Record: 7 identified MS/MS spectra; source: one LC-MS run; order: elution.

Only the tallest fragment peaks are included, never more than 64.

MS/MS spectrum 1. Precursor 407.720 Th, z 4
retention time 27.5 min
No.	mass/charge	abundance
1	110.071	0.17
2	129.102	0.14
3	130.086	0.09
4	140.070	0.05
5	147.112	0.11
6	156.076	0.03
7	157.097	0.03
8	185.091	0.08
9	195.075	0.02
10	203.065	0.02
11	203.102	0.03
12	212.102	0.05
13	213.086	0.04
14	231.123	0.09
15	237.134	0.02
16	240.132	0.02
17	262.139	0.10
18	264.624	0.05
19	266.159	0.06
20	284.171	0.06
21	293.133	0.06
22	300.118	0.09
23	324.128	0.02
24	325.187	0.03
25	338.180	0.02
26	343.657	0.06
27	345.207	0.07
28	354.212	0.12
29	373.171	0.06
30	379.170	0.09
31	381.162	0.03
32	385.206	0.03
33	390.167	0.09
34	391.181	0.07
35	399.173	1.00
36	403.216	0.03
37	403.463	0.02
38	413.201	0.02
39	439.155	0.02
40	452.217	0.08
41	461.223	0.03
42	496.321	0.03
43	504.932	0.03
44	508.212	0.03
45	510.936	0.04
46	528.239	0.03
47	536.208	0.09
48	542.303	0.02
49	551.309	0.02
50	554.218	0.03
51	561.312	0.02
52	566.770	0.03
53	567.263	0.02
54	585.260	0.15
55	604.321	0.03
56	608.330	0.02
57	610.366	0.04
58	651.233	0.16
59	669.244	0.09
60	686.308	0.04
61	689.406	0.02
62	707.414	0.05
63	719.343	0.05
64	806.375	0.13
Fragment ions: 110.071 immonium H; 129.102 y1-H2O; 354.212 y6++; 147.112 y1; 300.118 b3; 130.086 y1-NH3; 452.217 b8-H2O++; 185.091 b2; 284.171 y2; 266.159 y2-H2O; 707.414 y6; 610.366 y5; 510.936 y13+++; 157.097 a2; 325.187 int. PNL; 385.206 a4; 403.216 prec-H2O++++; 461.223 b8++; 496.321 y4; 566.770 b10++; 542.303 y9-H2O++; 608.330 y10++; 403.463 prec-NH3++++; 561.312 int. PNLVH; 413.201 b4; 551.309 y9++
Best hit: PSDLNEKHPNLVHK [good, 90%]
Share of listed intensity explained: 33%
Bonds covered: 10 of 13
Residues whose order the peaks leave open: E6-H8, L11-V12

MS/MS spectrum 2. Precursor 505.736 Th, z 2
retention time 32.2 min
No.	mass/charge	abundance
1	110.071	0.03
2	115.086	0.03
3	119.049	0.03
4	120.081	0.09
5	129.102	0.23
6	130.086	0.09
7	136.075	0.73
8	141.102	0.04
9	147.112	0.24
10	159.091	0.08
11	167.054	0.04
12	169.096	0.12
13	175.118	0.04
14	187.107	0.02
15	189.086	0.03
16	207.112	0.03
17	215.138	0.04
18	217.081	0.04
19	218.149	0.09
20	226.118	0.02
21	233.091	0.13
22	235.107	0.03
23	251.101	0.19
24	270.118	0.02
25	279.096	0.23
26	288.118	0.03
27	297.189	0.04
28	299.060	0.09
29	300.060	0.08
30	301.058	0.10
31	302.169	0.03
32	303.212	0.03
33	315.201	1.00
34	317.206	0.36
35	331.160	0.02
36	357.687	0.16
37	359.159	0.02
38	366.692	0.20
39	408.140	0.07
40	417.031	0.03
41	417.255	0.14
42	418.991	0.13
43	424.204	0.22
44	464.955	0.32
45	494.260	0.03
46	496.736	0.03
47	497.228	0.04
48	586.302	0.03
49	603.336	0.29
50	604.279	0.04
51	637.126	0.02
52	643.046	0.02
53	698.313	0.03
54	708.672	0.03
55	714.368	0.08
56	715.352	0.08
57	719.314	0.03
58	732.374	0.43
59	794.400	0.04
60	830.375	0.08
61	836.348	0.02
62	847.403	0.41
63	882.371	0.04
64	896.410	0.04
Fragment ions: 136.075 immonium Y; 732.374 y5; 847.403 y6; 603.336 y4; 147.112 y1; 129.102 y1-H2O; 279.096 b2; 424.204 y6++; 366.692 y5++; 251.101 a2; 357.687 y5-H2O++; 417.255 y3; 130.086 y1-NH3; 714.368 y5-H2O; 159.091 immonium W; 830.375 y6-NH3; 715.352 y5-NH3; 408.140 b3; 497.228 prec-NH3++; 302.169 y4++; 586.302 y4-NH3; 496.736 prec-H2O++; 303.212 y2
Best hit: YDEWNRK [firm, 99%]
Share of listed intensity explained: 54%
Bonds covered: 6 of 6
Residues whose order the peaks leave open: none

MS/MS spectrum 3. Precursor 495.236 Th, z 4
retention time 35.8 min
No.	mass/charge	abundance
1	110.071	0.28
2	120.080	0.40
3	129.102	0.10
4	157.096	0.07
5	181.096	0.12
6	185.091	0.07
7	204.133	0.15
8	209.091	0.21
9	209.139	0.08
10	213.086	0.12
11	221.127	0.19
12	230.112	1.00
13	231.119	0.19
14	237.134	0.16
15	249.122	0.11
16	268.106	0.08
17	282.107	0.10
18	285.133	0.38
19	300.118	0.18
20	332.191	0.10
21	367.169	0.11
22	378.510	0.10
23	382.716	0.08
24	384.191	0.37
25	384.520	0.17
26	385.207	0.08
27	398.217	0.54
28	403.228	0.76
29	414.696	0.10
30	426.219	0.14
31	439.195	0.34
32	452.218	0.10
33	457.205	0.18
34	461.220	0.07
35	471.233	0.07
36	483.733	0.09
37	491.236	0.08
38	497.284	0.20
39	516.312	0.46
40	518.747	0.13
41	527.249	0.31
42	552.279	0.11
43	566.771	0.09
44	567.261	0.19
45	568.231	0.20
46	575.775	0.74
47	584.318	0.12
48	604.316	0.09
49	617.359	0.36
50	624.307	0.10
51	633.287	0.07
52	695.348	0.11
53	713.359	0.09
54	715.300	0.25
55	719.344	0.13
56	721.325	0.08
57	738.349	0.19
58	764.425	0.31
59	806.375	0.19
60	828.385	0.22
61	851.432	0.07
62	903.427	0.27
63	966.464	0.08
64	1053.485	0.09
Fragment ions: 230.112 y2; 575.775 y10++; 398.217 b3; 120.080 immonium F; 285.133 int. FH; 527.249 y9++; 110.071 immonium H; 828.385 b7; 497.284 b4; 738.349 y6; 567.261 y10-NH3++; 231.119 y2 iso1; 806.375 b14++; 300.118 int. DPS; 237.134 int. HV; 426.219 y7++; 584.318 b5; 213.086 y2-NH3; 367.169 y3; 695.348 b6-H2O; 624.307 y5; 414.696 b7++; 282.107 int. DPS-H2O; 483.733 y8++; 713.359 b6; 1053.485 y9; 566.771 y10-H2O++; 966.464 y8; 721.325 y6-NH3; 209.139 int. HV-CO; 633.287 y11++; 157.096 int. PS-CO; 185.091 int. PS; 851.432 y7; 471.233 int. FHVS
Best hit: LFHVSEDPSDLNEKHPN [firm, 99%]
Share of listed intensity explained: 55%
Bonds covered: 12 of 16
Residues whose order the peaks leave open: L1-H3, E13-K14, P16-N17

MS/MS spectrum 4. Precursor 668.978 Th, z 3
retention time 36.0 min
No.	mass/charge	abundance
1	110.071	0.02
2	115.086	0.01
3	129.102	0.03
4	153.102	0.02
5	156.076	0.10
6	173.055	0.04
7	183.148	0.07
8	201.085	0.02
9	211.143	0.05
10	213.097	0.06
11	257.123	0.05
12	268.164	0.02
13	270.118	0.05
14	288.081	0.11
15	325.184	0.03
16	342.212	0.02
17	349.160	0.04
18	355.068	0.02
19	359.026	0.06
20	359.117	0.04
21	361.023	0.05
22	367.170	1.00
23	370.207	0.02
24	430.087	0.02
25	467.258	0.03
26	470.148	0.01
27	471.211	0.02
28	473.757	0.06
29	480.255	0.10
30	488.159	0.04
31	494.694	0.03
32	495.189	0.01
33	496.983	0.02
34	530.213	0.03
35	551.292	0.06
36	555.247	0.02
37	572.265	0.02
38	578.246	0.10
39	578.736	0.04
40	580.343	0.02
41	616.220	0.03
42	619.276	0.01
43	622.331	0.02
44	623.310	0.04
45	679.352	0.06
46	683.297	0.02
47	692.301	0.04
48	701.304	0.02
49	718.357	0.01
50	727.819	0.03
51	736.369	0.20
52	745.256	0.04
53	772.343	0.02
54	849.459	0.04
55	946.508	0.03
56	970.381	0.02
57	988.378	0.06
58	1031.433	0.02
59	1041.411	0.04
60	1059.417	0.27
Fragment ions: 367.170 y4; 1059.417 b10; 736.369 y9; 288.081 b3; 480.255 y5; 156.076 y1; 183.148 int. PL-CO; 473.757 y11++; 988.378 b9; 679.352 y8; 213.097 y2; 551.292 y6; 270.118 y3; 257.123 int. GGAA; 211.143 int. PL; 349.160 y4-H2O; 578.736 b11++; 1041.411 b10-H2O; 173.055 b2; 692.301 b14++; 745.256 b7; 359.117 b4; 849.459 y10; 488.159 b5; 946.508 y11; 467.258 int. PLGGAA; 325.184 int. PLGG; 530.213 b10++; 494.694 b9++; 616.220 b6; 727.819 b15++; 110.071 immonium H; 683.297 b14-H2O++; 268.164 int. PLG; 622.331 y7; 201.085 int. AE; 470.148 b5-H2O
Best hit: DGDAEQEKDAPLGGAAIPGGH [firm, 99%]
Share of listed intensity explained: 84%
Bonds covered: 18 of 20
Residues whose order the peaks leave open: D1-G2, K8-D9

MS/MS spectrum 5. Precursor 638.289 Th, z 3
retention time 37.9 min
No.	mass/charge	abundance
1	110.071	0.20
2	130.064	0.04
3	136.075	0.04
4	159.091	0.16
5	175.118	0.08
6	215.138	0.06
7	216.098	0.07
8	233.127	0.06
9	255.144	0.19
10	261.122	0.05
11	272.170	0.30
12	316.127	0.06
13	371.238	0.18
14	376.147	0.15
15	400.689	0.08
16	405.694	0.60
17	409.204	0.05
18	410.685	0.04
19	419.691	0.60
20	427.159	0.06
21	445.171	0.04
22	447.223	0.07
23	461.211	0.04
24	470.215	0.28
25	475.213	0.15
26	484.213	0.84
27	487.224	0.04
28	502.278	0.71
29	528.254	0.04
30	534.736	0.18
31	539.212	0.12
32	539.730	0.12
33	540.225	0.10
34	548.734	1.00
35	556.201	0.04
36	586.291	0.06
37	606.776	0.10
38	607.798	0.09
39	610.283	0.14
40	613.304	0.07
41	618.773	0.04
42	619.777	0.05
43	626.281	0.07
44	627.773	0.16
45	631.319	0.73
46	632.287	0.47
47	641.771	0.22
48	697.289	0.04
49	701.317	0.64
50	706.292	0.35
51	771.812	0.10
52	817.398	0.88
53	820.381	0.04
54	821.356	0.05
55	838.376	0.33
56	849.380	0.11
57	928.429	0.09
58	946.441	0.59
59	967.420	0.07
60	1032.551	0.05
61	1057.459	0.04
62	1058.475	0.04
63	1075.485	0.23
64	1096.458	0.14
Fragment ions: 548.734 b9++; 817.398 y6; 484.213 b8++; 631.319 y5; 502.278 y4; 701.317 b6; 419.691 b7++; 946.441 y7; 632.287 prec-H2O+++; 706.292 b11++; 838.376 b7; 272.170 y2; 1075.485 y8; 641.771 b10++; 110.071 immonium H; 255.144 y2-NH3; 371.238 y3; 159.091 immonium W; 1096.458 b9; 539.730 b9-H2O++; 849.380 y13++; 771.812 b12++; 606.776 y9++; 540.225 b9-NH3++; 928.429 y7-H2O; 175.118 y1; 400.689 y6-NH3++; 216.098 b2; 613.304 y5-H2O; 967.420 b8; 316.127 int. EW; 427.159 int. EEW-H2O; 586.291 b5; 409.204 y6++; 410.685 b7-H2O++; 697.289 b11-H2O++; 487.224 b4; 445.171 int. EEW
Best hit: SQDRVDHEEWEMVPR [firm, 99%]
Share of listed intensity explained: 79%
Bonds covered: 12 of 14
Residues whose order the peaks leave open: S1-Q2, D3-R4

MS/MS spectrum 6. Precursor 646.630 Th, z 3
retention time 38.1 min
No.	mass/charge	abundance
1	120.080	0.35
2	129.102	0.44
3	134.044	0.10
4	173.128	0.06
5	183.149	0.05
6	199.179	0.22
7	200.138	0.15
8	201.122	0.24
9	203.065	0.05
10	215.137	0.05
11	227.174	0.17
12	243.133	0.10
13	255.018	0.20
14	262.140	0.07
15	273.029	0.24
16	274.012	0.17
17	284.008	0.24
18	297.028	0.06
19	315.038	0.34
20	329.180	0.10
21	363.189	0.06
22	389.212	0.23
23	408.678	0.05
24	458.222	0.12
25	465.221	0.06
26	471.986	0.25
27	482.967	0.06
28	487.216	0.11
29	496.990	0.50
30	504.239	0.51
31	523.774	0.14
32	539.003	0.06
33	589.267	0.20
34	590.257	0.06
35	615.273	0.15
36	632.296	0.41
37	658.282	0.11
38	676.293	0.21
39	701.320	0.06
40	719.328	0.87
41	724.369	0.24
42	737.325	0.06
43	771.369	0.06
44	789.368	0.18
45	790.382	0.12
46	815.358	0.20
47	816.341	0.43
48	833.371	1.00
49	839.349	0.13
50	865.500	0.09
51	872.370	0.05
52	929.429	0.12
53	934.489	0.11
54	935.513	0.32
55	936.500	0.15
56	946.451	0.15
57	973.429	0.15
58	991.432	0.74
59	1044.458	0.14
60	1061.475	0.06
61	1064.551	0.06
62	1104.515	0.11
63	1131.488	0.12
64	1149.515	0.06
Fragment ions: 833.371 y7; 719.328 y6; 991.432 b9; 504.239 y4; 816.341 y7-NH3; 632.296 y5; 201.122 int. SL; 389.212 y3; 676.293 b6; 589.267 b5; 815.358 y7-H2O; 946.451 y8; 973.429 b9-H2O; 615.273 y5-NH3; 200.138 b2; 1044.458 y9-NH3; 458.222 b4; 1131.488 y10-NH3; 929.429 y8-NH3; 1104.515 b10; 658.282 b6-H2O; 487.216 y4-NH3; 329.180 b3; 134.044 y1; 701.320 y6-H2O; 173.128 int. SL-CO; 465.221 y8-NH3++; 771.369 b7-H2O; 1061.475 y9; 203.065 int. SD; 408.678 y7-NH3++
Best hit: AKEEMSLSDLNSQDRVD selected as M+1 [good, 90%]
Share of listed intensity explained: 57%
Bonds covered: 13 of 16
Residues whose order the peaks leave open: A1-K2, L7-S8, R15-V16

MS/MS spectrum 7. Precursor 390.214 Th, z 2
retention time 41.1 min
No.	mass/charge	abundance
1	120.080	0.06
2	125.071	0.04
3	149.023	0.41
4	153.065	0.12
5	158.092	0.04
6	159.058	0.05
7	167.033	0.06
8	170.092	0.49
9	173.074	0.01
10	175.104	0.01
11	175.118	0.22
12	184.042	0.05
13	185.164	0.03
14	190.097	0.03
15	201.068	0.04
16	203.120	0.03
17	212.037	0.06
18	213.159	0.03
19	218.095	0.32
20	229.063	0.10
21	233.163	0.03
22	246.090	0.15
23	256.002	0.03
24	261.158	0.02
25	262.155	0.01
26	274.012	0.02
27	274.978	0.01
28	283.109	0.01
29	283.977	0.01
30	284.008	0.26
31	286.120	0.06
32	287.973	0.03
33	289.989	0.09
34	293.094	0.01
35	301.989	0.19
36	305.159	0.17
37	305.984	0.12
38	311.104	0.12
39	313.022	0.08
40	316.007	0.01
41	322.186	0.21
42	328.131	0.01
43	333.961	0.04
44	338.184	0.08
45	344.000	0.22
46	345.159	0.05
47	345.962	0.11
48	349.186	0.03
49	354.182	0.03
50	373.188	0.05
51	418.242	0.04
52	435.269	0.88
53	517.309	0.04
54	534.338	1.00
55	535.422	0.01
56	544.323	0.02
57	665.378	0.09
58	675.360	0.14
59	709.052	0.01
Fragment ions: 534.338 y4; 435.269 y3; 218.095 a2; 175.118 y1; 322.186 y2; 305.159 y2-NH3; 246.090 b2; 665.378 y5; 120.080 immonium F; 345.159 b3; 418.242 y3-NH3; 517.309 y4-NH3; 158.092 y1-NH3; 233.163 int. LF-CO; 185.164 int. VL-CO; 213.159 int. VL; 261.158 int. LF
Best hit: [+43.0058]-AMVLFR [firm, 99%]
Share of listed intensity explained: 50%
Bonds covered: 5 of 5
Residues whose order the peaks leave open: none

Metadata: Taxonomy: Homo sapiens. The technique used to fragment the peptides was HCD.